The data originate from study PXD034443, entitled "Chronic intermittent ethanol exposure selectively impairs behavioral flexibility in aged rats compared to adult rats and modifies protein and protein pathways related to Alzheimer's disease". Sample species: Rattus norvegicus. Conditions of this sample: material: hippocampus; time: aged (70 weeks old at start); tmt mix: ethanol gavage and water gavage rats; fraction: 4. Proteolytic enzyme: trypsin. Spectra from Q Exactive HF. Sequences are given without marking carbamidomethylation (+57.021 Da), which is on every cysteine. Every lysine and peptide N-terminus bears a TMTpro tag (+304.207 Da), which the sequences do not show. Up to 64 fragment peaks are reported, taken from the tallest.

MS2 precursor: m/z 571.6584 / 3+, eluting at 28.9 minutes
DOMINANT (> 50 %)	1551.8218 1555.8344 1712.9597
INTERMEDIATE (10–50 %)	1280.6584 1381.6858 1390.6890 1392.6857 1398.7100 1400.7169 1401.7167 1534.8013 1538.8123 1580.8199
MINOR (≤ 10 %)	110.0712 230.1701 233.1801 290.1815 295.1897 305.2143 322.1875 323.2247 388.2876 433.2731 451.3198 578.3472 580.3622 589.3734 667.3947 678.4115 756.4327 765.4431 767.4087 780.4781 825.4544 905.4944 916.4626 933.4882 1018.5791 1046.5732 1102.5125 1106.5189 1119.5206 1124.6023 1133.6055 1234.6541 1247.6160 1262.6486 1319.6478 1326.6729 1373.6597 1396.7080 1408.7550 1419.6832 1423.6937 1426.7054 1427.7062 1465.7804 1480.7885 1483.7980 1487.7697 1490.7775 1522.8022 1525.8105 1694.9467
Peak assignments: 451.3198 y1 | 580.3622 y2 | 667.3947 y3 | 780.4781 y4 | 1124.6023 y7 | 433.2731 b1 | 589.3734 b2 | 295.1897 b2++ | 933.4882 b5 | 1046.5732 b6 | 1133.6055 b7 | 1262.6486 b8 | 756.4327 b4-NH3 | 916.4626 b5-NH3 | 905.4944 a5 | 1018.5791 a6 | 1234.6541 a8 | 1712.9597 precursor | 305.2143 whole tag
ID: QRPSCLSEK (90%)
Modifications: only the fixed ones | Formula: C60[13C]14H127N17[15N]4O22S | Calculated mass: 1711.9536 Da | Error: -0.2 ppm | Bond coverage: 6 of 8 | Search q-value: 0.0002 | Source protein: Eukaryotic translation initiation factor 4E nuclear import factor 1 (Eif4enif1, A0A8I6A9M0) | Taxon: Rattus norvegicus | Order not fixed by the main ion series: P3-C5